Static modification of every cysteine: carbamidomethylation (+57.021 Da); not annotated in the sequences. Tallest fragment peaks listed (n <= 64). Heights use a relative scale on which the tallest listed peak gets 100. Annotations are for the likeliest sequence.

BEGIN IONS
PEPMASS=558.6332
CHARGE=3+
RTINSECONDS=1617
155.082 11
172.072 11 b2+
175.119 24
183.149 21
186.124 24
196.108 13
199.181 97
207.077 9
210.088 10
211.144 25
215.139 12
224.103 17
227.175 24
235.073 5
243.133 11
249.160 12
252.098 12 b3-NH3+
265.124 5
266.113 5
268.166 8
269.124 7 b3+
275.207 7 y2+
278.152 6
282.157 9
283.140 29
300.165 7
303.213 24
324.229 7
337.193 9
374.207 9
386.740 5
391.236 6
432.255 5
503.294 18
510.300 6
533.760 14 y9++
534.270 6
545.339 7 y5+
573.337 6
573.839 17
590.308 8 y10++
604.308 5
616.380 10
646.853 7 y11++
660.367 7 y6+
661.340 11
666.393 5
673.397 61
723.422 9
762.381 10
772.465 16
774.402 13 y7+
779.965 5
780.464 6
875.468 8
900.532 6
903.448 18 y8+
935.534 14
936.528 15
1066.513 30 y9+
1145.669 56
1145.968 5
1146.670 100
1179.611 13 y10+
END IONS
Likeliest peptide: NGPLIIYENDNGVKK
Confidence: high, 99%
Modifications: none | Molecular formula: C74H120N20O24 | Bonds covered: 10 of 14 | Measured neutral mass: 1672.878 Da
Likely interfering peptide: IINGKPLYVGLAEKR (3+, m/z 557.67): y1+ at 175.119 | b2+ at 227.175 | y2+ at 303.213 | y3+ at 432.255 | y4+ at 503.294 | y5+ at 616.380 | y6+ at 673.397 | y7+ at 772.465 | y8+ at 935.534 | y10+ at 1145.669

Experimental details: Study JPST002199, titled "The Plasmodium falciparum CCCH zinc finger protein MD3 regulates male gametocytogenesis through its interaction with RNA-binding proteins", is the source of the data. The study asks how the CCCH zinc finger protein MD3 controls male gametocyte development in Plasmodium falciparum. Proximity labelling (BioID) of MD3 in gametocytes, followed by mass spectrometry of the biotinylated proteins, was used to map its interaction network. Sample details: organism: Plasmodium falciparum. Proteolysis was carried out with trypsin. These are HCD spectra.